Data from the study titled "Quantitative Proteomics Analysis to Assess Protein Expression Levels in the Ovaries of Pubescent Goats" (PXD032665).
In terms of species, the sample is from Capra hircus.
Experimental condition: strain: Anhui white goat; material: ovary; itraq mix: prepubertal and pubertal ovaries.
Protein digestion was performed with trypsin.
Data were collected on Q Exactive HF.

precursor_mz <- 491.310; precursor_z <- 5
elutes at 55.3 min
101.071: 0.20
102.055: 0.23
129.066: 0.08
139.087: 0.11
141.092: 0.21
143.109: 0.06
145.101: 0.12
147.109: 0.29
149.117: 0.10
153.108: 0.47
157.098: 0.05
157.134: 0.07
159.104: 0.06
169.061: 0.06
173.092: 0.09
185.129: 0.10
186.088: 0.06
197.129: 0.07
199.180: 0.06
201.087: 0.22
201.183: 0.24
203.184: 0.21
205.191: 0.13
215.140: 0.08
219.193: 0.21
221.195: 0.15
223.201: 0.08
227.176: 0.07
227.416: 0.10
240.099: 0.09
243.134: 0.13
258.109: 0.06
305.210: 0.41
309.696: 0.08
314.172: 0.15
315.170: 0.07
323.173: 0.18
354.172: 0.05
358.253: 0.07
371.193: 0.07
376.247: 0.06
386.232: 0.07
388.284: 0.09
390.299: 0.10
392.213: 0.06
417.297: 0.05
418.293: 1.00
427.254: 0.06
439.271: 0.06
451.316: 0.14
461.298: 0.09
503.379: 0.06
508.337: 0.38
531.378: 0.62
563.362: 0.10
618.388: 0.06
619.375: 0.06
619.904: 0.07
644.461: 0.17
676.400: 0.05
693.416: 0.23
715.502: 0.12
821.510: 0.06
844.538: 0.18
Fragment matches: {"imm. Q": 101.071, "imm. E": 102.055, "cleaved tag": 305.210, "int. LAE": 314.172, "int. LEQ": 371.193, "a1": 390.299, "b1": 418.293, "int. LLAE": 427.254, "y1": 451.316, "a2": 503.379, "y2": 508.337, "b2": 531.378, "y5 2+": 563.362, "y3-H2O": 618.388, "y3-NH3": 619.375, "y6 2+": 619.904, "b3": 644.461, "y4": 693.416, "b4": 715.502, "b5": 844.538}
Interpretation: [iTRAQ8plex]-ILLAELEQLK[iTRAQ8plex]GQGK[iTRAQ8plex] - 99%
Mods: an iTRAQ 8-plex tag on the N-terminus, an iTRAQ 8-plex tag on K10 and an iTRAQ 8-plex tag on K14
Explained intensity: 48%
Cleavages seen: 10 of 13
Source protein: Vimentin (VIM, A0A8C2RW95)
Residues: 144-157
Measured neutral mass: 2451.514 Da